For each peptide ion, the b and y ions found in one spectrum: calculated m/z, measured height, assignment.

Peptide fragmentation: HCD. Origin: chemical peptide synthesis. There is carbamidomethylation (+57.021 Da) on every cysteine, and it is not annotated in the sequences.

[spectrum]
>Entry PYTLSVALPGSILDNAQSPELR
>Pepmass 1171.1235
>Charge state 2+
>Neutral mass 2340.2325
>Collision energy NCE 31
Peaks
175.12, 16 = y1 | 261.12, 140 = b2 | 288.20, 28 = y2 | 362.17, 156 = b3 | 475.26, 101 = b4 | 514.30, 51 = y4 | 562.29, 67 = b5 | 661.36, 40 = b6 | 729.39, 16 = y6 | 732.39, 129 = b7 |
748.89, 31 = y14^2+ | 800.43, 21 = y7 | 805.43, 13 = y15^2+ | 845.48, 60 = b8 | 914.47, 113 = y8 | 1029.50, 29 = y9 | 1142.58, 48 = y10 | 1255.66, 22 = y11 | 1342.70, 25 = y12 | 1399.72, 42 = y13 |
1496.77, 999 = y14 | 1609.85, 129 = y15 | 1680.89, 161 = y16 | 1779.96, 31 = y17 | 1866.99, 32 = y18 | 1980.08, 11 = y19

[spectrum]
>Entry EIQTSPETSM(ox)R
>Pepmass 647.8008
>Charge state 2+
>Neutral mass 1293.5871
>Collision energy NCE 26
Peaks
175.12, 20 = y1 | 243.13, 99 = b2 | 322.15, 18 = y2 | 368.67, 204 = y6^2+ | 371.19, 224 = b3 | 409.19, 77 = y3 | 412.18, 49 = y7^2+ | 462.71, 9 = y8^2+ | 472.24, 81 = b4 | 510.23, 109 = y4 |
526.74, 245 = y9^2+ | 559.27, 49 = b5 | 583.28, 16 = y10^2+ | 736.33, 999 = y6 | 785.37, 2 = b7 | 823.36, 335 = y7 | 886.42, 2 = b8 | 924.41, 379 = y8 | 1052.47, 133 = y9 | 1120.48, 1 = b10

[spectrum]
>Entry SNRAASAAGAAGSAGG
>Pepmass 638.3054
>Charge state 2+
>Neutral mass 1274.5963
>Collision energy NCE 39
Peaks
133.06, 321 = y2 | 202.08, 28 = b2 | 204.10, 290 = y3 | 291.13, 51 = y4 | 348.15, 56 = y5 | 358.18, 260 = b3 | 365.19, 127 = b8^2+ | 393.70, 679 = b9^2+ | 419.19, 54 = y6 | 429.21, 578 = b10^2+ |
429.22, 578 = b4 | 464.73, 109 = b11^2+ | 493.24, 43 = b12^2+ | 500.26, 159 = b5 | 587.29, 102 = b6 | 658.33, 288 = b7 | 729.36, 360 = b8 | 786.39, 999 = b9 | 857.42, 904 = b10 | 928.46, 287 = b11 |
985.48, 241 = b12 | 1072.51, 122 = b13

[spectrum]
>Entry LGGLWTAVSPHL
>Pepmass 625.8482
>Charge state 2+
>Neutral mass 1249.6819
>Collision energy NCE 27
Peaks
132.10, 33 = y1 | 171.11, 122 = b2 | 228.13, 524 = b3 | 269.16, 298 = y2 | 312.18, 11 = y6^2+ | 341.22, 305 = b4 | 366.21, 427 = y3 | 453.25, 450 = y4 | 455.74, 93 = y8^2+ | 512.28, 28 = y9^2+ |
527.30, 244 = b5 | 552.31, 302 = y5 | 560.30, 68 = b11^2+ | 569.31, 38 = y11^2+ | 623.35, 480 = y6 | 628.35, 81 = b6 | 699.38, 73 = b7 | 724.40, 999 = y7 | 798.45, 93 = b8 | 885.48, 15 = b9 |
910.48, 915 = y8 | 1023.56, 38 = y9 | 1080.58, 78 = y10 | 1137.61, 121 = y11

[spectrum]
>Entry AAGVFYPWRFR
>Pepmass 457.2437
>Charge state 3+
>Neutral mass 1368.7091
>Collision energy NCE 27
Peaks
143.08, 109 = b2 | 175.12, 16 = y1 | 200.10, 41 = b3 | 299.17, 10 = b4 | 322.19, 5 = y2 | 381.21, 46 = y5^2+ | 446.24, 1 = b5 | 462.75, 60 = y6^2+ | 478.29, 1 = y3 | 536.28, 373 = y7^2+ |
585.81, 68 = y8^2+ | 614.32, 999 = y9^2+ | 649.84, 201 = y10^2+ | 664.37, 2 = y4 | 761.42, 25 = y5 | 924.48, 4 = y6 | 1071.55, 5 = y7

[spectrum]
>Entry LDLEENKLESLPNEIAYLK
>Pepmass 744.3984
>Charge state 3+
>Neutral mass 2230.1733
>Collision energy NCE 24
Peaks
147.11, 41 = y1 | 260.20, 28 = y2 | 471.24, 22 = b4 | 474.26, 858 = y8^2+ | 494.30, 59 = y4 | 530.81, 43 = y9^2+ | 542.78, 56 = b9^2+ | 586.30, 95 = b10^2+ | 600.29, 29 = b5 | 607.38, 30 = y5 |
736.42, 67 = y6 | 812.91, 27 = b14^2+ | 816.45, 66 = y14^2+ | 842.43, 31 = b7 | 850.47, 37 = y7 | 880.98, 64 = y15^2+ | 947.52, 999 = y8 | 955.51, 30 = b8 | 1084.55, 46 = b9 | 1147.64, 70 = y10 |
1171.58, 105 = b10 | 1284.67, 84 = b11